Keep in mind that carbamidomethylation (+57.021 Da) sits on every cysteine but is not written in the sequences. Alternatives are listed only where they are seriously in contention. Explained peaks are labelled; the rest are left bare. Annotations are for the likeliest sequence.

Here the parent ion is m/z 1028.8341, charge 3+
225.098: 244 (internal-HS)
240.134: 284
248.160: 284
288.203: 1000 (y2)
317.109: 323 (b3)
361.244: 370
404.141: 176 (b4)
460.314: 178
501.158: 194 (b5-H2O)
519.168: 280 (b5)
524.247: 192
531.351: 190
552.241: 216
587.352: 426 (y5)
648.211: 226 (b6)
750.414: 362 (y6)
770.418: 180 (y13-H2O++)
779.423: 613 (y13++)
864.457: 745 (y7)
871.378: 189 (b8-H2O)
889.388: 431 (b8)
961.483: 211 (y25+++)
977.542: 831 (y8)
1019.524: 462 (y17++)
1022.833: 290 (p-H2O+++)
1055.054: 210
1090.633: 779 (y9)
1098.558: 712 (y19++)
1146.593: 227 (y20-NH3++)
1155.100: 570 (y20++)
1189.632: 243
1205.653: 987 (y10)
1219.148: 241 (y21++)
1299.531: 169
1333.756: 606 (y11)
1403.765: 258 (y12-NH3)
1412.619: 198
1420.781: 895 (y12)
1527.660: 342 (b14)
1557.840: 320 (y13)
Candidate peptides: {"SDNSDEKLSAFFADHSKDILNYGLEIR": 0.99}
Molecular formula: C135H206N36O47 | Theoretical neutral mass: 3083.4836 Da | Precursor error: -1.0 ppm | Explained intensity: 84% | Cleavages seen: 18 of 26 | Source protein: Lipoprotein (VSAL_II0370, B6EQZ4) | Residues: 44-70 | Protein's organism: Aliivibrio salmonicida

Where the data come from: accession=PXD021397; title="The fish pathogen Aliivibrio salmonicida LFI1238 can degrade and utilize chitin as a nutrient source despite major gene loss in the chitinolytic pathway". This one is from Aliivibrio salmonicida LFI1238. Sample conditions: strain: LFI1238; medium: minimal medium with 1% beta-chitin as sole carbon source; time: mid-exponential phase. Protease used: trypsin. Acquisition: HCD on Q Exactive.